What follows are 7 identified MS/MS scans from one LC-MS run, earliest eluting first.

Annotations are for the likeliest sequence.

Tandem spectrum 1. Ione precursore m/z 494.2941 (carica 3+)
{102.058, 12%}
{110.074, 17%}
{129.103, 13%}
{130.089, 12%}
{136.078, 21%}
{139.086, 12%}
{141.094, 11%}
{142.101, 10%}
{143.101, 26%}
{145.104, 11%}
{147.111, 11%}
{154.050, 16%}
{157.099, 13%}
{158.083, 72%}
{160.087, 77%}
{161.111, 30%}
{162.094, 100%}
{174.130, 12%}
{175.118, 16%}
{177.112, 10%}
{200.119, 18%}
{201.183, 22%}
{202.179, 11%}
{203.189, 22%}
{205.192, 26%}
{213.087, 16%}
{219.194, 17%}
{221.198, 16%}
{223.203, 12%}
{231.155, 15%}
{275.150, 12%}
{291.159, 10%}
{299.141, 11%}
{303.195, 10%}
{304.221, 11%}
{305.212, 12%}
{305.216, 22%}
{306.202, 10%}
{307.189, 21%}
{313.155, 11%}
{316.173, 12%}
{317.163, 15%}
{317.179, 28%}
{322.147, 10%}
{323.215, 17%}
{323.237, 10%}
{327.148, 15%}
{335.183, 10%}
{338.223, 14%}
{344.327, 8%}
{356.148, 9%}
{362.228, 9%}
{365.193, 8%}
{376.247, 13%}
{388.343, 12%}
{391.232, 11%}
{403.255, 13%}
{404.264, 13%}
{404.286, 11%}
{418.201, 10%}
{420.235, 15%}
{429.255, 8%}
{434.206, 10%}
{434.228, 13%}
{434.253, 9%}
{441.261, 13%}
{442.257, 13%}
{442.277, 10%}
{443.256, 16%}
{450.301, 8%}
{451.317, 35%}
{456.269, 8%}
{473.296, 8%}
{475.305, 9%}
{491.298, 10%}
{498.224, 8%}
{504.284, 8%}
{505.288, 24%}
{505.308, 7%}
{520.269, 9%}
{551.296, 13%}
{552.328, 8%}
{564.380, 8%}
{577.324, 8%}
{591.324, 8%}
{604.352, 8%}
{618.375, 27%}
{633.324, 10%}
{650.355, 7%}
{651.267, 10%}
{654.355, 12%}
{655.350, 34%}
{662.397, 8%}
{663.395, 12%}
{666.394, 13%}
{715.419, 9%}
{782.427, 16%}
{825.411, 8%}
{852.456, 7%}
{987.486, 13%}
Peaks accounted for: 305.21 (tag ion), 376.25 (b1+), 451.32 (y1+), 505.29 (b2+), 618.38 (b3+), 650.36 (y3-NH3+), 715.42 (b4+)
Peptide: (itraq8)-AELPVTDK(itraq8) (90%)
Monoisotopic mass: 1479.8758 Da
Precursor mass error: -10.3 ppm
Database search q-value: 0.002
Protein's organism: Felis catus

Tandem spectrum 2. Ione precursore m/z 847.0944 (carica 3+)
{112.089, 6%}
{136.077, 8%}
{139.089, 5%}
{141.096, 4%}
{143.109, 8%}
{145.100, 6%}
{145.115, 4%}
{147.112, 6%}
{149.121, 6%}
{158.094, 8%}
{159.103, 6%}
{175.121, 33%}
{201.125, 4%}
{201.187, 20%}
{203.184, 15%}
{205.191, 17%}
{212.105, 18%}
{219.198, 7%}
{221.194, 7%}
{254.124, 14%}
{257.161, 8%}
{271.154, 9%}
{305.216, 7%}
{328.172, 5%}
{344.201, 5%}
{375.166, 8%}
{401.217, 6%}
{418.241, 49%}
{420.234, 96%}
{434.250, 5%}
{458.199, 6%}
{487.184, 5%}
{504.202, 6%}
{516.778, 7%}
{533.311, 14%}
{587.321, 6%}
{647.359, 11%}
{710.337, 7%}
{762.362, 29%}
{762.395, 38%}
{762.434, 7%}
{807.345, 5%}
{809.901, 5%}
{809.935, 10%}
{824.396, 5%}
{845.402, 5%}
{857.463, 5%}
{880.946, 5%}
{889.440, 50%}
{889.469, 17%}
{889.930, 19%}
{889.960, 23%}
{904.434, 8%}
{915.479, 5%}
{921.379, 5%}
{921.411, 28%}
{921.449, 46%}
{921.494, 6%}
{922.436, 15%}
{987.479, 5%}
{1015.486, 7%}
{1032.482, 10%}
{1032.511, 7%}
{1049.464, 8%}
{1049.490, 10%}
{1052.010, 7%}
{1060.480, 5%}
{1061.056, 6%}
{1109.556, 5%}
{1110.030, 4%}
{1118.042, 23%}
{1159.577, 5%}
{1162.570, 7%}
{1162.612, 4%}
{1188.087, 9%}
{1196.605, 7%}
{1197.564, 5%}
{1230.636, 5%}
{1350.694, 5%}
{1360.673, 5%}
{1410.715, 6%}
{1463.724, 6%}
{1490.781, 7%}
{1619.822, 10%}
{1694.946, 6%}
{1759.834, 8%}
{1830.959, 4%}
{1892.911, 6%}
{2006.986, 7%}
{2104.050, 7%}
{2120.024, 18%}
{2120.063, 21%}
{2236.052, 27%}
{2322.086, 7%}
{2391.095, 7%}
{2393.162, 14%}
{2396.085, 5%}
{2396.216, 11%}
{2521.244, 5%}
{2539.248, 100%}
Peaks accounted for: 136.08 (imm Y), 158.09 (y1-NH3+), 175.12 (y1+), 212.11 (internal PN), 257.16 (y2-NH3+), 271.15 (internal NR), 305.22 (tag ion), 375.17 (internal PNY), 401.22 (y4-NH3+), 418.24 (y4+), 420.23 (b1+), 516.78 (b6++), 587.32 (internal PTFLQ), 647.36 (b3+), 710.34 (y6+), 762.40 (b4+), 809.94 (b11++), 824.40 (y7+), 880.95 (y15-NH3++), 889.44 (y15++), 915.48 (b13++), 921.45 (y8+), 1032.48 (y9-NH3+), 1049.49 (y9+), 1052.01 (y18-NH3++), 1162.57 (y10+), 1230.64 (b8+), 1360.67 (b9-NH3+), 1410.72 (y12+), 1490.78 (b10+), 1892.91 (y16+), 2006.99 (y17+), 2104.05 (b15-H2O+), 2120.06 (y18+)
Peptide: (itraq8)-DINDNRPTFLQPNYEGSVR (99%)
Monoisotopic mass: 2538.2770 Da
Precursor mass error: -6.1 ppm
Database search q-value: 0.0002
Protein's organism: Felis catus

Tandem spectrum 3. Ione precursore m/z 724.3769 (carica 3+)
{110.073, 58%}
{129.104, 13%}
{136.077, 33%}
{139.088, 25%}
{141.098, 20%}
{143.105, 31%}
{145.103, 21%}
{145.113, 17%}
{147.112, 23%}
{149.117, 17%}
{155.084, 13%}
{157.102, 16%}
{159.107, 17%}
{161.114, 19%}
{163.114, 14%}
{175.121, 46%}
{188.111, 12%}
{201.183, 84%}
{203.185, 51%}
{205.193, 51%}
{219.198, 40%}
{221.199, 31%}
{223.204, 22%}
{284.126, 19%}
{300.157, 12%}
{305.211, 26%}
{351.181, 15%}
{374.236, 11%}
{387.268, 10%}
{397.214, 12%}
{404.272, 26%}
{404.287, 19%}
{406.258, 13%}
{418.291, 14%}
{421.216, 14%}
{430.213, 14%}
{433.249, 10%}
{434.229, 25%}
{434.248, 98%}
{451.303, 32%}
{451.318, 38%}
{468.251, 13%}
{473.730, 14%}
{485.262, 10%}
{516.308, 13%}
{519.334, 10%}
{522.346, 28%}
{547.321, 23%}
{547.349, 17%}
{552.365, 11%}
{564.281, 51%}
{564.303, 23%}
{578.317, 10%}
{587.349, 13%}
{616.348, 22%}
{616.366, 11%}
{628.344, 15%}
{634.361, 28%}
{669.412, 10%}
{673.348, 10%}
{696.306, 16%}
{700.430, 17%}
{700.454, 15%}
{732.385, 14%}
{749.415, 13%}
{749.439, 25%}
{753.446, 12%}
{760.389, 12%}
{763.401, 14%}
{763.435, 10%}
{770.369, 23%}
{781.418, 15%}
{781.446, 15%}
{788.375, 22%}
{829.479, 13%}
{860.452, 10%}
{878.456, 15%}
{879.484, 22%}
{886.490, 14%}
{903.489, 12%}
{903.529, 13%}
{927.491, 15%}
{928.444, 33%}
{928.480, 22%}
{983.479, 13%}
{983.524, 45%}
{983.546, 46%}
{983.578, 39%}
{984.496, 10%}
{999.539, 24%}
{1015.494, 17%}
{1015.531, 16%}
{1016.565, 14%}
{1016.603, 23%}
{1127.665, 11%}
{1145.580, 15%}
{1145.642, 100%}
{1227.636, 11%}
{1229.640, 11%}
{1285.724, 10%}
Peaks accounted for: 110.07 (imm H), 175.12 (y1+), 305.21 (tag ion), 351.18 (b4++), 387.27 (y3+), 421.22 (b6-H2O++), 430.21 (b6++), 473.73 (b7++), 516.31 (y4+), 564.30 (b3+), 587.35 (y5+), 700.43 (y6+), 760.39 (a5+), 770.37 (b5-H2O+), 788.38 (b5+), 829.48 (y7+), 886.49 (y8+), 928.44 (b7-H2O+), 983.55 (y9+)
Peptide: (itraq8)-GSDHSASLEPGELAELVR (99%)
Monoisotopic mass: 2170.1173 Da
Precursor mass error: -3.9 ppm
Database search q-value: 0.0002
Protein's organism: Felis catus

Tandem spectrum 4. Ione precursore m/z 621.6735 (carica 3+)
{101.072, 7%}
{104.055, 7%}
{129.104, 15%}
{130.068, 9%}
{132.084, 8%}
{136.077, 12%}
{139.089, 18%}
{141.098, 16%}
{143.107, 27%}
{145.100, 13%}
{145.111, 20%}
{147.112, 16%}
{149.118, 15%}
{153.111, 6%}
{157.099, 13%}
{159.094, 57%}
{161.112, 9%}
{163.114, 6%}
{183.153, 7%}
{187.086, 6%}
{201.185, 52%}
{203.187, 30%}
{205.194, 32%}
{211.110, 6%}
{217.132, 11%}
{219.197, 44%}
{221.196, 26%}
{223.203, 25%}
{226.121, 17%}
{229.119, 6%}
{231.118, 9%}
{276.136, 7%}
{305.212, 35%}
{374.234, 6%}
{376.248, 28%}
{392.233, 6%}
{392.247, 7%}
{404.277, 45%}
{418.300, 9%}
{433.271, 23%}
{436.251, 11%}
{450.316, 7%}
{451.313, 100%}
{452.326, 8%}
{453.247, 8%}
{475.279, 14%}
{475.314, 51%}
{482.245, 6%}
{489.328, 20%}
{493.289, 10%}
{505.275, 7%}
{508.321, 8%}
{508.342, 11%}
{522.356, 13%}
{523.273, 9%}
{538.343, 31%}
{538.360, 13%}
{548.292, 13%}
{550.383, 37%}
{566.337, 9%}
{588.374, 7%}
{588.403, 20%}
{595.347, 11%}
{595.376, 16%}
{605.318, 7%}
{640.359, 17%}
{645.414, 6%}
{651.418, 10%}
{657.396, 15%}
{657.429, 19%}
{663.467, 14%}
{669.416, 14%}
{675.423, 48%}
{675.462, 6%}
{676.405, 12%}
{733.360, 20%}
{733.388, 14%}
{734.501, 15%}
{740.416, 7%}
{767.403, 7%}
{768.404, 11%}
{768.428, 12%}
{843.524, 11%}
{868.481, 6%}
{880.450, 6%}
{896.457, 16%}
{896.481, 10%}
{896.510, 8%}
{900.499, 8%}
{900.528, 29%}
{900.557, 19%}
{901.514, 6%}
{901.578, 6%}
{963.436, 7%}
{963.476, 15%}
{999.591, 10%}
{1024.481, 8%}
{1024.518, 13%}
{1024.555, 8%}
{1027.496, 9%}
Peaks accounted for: 305.21 (tag ion), 376.25 (b1+), 451.31 (y1+), 489.33 (b2+), 508.34 (y2+), 595.38 (y3+), 1024.52 (b7+)
Peptide: (itraq8)-AITGFDDPFSGK(itraq8) (90%)
Monoisotopic mass: 1862.0035 Da
Precursor mass error: -2.6 ppm
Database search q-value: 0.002
Protein's organism: Felis catus

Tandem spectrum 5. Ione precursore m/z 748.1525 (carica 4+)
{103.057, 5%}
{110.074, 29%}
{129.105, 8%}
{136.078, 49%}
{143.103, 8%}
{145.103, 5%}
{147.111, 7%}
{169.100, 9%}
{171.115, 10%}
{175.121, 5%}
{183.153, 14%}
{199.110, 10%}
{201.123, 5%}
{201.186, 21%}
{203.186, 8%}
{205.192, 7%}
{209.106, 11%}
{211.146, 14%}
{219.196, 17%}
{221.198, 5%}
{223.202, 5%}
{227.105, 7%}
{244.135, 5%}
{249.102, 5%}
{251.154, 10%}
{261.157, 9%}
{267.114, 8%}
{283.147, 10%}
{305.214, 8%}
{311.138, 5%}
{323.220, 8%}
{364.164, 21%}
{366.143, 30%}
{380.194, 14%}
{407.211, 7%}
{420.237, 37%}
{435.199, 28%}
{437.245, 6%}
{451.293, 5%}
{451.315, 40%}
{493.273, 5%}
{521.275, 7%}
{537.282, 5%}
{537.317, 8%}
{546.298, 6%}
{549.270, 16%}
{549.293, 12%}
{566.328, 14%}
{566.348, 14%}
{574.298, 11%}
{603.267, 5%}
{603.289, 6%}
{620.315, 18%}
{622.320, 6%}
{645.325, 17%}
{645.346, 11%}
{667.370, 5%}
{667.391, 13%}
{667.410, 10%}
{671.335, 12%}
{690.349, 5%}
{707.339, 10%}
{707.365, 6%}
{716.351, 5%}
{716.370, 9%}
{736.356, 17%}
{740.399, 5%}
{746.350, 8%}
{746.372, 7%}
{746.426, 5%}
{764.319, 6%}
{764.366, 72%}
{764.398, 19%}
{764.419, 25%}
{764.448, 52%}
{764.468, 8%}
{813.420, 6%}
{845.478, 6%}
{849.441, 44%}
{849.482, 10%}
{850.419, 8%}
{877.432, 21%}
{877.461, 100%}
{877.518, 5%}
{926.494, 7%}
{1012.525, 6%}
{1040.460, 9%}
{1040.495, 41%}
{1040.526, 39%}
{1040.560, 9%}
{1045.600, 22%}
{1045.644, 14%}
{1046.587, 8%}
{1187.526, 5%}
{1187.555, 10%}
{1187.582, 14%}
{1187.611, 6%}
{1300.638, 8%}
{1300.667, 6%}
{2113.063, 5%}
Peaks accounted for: 110.07 (imm H), 136.08 (imm Y), 261.16 (internal FL), 311.14 (internal YF), 420.24 (b1+), 435.20 (internal PEHA), 451.32 (y1+), 521.28 (a2+), 549.27 (b2+), 566.35 (y2+), 574.30 (internal PLPEH), 603.29 (internal PEHAPA), 620.32 (b3+), 667.39 (y3+), 707.34 (b4+), 740.40 (y11++), 746.37 (b5-H2O+), 746.43 (y4-H2O+), 764.37 (b5+), 764.45 (y4+), 845.48 (y13++), 877.46 (b6+), 877.52 (y5+), 1012.53 (b16-H2O++), 1040.53 (b7+), 1045.60 (y7+), 1187.58 (b8+), 1300.67 (b9+), 2113.06 (b17+)
Peptide: (itraq8)-DEASGLYFLPLPEHAPAIPTDK(itraq8) (99%)
Monoisotopic mass: 2988.6058 Da
Precursor mass error: -8.3 ppm
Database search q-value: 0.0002
Protein's organism: Felis catus

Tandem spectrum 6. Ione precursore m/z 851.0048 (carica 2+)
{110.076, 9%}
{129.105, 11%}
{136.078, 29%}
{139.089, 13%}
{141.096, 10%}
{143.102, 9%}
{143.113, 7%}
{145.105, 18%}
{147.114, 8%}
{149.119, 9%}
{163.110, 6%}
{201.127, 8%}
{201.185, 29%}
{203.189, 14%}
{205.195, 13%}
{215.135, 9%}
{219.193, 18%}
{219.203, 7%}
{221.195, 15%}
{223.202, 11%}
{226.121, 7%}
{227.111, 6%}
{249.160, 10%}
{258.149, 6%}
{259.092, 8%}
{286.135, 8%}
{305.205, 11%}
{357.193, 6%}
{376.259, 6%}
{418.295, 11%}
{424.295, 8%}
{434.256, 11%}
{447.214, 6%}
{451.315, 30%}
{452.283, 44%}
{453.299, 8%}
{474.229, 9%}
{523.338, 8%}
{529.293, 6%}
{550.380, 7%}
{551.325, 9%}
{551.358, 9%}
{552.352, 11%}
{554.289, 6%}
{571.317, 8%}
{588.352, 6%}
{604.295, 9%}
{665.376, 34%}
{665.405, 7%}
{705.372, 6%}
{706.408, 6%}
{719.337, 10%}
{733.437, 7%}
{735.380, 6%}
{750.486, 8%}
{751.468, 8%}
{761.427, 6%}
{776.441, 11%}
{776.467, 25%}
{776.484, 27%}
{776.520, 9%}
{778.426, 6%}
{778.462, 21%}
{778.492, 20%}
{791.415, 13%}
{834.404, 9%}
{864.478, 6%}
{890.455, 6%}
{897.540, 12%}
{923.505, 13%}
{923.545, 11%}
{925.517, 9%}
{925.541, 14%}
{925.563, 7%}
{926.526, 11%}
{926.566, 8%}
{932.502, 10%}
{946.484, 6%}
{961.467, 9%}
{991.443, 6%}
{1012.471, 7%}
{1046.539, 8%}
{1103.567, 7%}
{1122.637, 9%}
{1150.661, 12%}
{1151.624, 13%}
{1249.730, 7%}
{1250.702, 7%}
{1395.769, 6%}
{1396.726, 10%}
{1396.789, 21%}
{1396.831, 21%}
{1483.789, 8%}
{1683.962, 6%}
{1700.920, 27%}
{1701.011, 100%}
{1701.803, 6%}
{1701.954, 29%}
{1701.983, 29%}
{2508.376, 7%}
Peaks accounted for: 424.30 (a1+), 451.32 (y1+), 452.28 (b1+), 550.38 (y2+), 551.36 (b2+), 665.41 (b3+), 776.48 (y4+), 778.46 (b4+), 897.54 (a5+), 923.55 (y5+), 925.54 (b5+), 1150.66 (y7+), 1151.62 (b7+), 1249.73 (y8+), 1250.70 (b8+), 1701.01 (parent+)
Peptide: (itraq8)-FVNLFPEVK(itraq8) (99%)
Monoisotopic mass: 1700.0123 Da
Precursor mass error: -10.1 ppm
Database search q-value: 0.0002
Protein's organism: Felis catus

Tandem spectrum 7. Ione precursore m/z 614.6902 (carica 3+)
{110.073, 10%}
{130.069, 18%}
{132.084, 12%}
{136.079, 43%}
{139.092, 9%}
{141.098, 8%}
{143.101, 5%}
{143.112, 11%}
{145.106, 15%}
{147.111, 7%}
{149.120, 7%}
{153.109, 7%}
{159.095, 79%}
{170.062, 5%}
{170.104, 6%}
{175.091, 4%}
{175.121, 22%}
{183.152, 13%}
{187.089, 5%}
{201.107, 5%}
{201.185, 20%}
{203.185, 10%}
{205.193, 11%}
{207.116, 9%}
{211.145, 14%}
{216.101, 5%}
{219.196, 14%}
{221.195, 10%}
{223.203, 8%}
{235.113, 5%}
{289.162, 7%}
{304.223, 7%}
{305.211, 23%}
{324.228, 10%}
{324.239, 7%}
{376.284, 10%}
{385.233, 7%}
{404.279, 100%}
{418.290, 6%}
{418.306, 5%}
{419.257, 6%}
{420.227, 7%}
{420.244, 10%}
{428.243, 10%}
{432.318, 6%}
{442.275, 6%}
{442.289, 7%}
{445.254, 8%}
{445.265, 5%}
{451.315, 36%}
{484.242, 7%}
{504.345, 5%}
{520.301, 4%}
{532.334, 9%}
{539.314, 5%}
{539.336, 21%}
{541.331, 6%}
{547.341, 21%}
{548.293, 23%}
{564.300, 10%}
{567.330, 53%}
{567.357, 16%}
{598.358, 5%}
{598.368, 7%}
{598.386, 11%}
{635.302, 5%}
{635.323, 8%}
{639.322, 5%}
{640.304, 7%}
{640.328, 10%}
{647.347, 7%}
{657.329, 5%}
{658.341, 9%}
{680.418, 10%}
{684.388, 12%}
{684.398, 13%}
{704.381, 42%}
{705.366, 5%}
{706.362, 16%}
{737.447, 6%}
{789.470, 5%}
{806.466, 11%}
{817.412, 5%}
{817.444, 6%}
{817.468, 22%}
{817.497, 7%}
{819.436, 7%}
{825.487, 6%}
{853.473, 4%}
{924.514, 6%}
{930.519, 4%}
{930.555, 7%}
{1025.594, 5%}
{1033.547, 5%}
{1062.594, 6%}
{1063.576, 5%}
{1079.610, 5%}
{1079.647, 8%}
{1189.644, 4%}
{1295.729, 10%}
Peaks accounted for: 159.10 (imm W), 305.21 (tag ion), 420.24 (b1+), 451.32 (y1+), 520.30 (a2+), 548.29 (b2+), 598.36 (y8++), 598.39 (y2+), 704.38 (b4+), 789.47 (a5+), 817.47 (b5+), 930.56 (b6+), 1025.59 (y6+)
Peptide: (itraq8)-DQVGILAGWFK(itraq8) (99%)
Monoisotopic mass: 1841.0661 Da
Precursor mass error: -9.4 ppm
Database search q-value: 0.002
Protein's organism: Felis catus

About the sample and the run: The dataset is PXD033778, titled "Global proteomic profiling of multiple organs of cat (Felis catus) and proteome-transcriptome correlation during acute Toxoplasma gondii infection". This one is from Felis catus. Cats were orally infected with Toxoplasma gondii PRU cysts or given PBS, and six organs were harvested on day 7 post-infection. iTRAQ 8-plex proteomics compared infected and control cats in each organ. Tissue lysed in urea/thiourea, trypsin digestion, 8-plex iTRAQ labelling, SCX into 20 fractions, nanoLC on C18, TripleTOF 5600 data-dependent acquisition. The sample: time: 7 days post-infection. The protein sample was treated with trypsin for digestion. Spectra from TripleTOF 5600.